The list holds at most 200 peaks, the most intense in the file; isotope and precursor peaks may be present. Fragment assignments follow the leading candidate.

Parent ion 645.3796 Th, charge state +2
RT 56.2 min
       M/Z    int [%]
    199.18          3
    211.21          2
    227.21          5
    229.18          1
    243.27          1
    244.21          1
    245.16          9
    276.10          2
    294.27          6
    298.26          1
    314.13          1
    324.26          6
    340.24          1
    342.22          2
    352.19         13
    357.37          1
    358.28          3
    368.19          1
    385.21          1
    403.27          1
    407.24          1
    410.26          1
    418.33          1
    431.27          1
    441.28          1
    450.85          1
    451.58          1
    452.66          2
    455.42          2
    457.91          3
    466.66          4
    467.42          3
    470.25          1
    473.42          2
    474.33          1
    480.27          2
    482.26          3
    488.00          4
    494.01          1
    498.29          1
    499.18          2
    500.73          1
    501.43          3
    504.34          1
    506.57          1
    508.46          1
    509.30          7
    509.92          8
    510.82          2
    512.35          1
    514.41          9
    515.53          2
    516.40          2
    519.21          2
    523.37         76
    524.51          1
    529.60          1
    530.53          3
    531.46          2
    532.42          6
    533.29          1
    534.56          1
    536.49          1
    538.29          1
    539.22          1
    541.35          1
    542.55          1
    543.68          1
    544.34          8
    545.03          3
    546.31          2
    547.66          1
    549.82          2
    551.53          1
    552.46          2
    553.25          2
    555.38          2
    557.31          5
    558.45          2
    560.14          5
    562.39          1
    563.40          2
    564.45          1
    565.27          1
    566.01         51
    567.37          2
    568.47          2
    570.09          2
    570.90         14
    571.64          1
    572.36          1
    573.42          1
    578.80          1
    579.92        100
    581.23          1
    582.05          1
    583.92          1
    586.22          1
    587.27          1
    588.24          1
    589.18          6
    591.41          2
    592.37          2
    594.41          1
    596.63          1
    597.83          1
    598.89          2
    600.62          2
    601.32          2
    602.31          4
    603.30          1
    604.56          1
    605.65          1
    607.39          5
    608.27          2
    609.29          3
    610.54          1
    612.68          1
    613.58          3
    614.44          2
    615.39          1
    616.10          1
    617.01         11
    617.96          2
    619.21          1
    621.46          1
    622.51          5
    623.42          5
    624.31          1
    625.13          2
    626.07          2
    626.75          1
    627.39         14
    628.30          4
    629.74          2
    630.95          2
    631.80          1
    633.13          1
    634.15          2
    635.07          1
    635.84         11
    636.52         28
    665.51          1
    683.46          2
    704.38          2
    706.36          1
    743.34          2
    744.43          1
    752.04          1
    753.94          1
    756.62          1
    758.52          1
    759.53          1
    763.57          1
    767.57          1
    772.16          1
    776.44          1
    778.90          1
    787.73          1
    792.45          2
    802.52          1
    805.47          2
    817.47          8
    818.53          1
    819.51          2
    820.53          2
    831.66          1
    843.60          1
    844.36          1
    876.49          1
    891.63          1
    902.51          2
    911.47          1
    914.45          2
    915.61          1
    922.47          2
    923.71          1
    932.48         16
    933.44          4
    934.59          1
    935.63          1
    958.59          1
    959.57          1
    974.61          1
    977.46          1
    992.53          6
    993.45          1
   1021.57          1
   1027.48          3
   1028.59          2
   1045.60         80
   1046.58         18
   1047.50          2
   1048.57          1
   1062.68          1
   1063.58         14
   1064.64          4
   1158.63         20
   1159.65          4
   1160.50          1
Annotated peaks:
y_2 245.16
y_3 358.28
y_4 473.42
y_6 683.46
y_9 992.53
y_10 1063.58
y_10^2 532.42
b_6 607.39
b_8 817.47
b_9 932.48
b_10 1045.60
b_11 1158.63
b_10-18 1027.48
b_10-18^2 514.41
b_11-18^2 570.90
a_2 199.18
b_10^2 or y_10-18^2 523.37
b_11^2 or y_11-18^2 579.92
parent-18^2 636.52
y_4 M+1 474.33
b_6 M+1 608.27
b_8 M+1 818.53
b_9 M+1 933.44
y_9 M+1 993.45
b_10-18 M+1 1028.59
b_10 M+1 1046.58
y_10 M+1 1064.64
b_11 M+1 1159.65
Proposed sequence: LLAGDHPIDLLL
Confidence: high
Modified residues: none; Elemental formula: C60H100N14O17; Mass error: +4.3 ppm; Intensity explained: 52%; Backbone bonds with an ion: 7 of 11; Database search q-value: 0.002; Termini: one end was not made by the enzyme

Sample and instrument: Recorded for this sample: run type: standard; material: synthetic tryptic peptide pool. Run on Orbitrap Fusion ETD, fragmented with CID. Fragment masses are of low resolution, good to about 0.5 m/z. Source: synthetic peptides.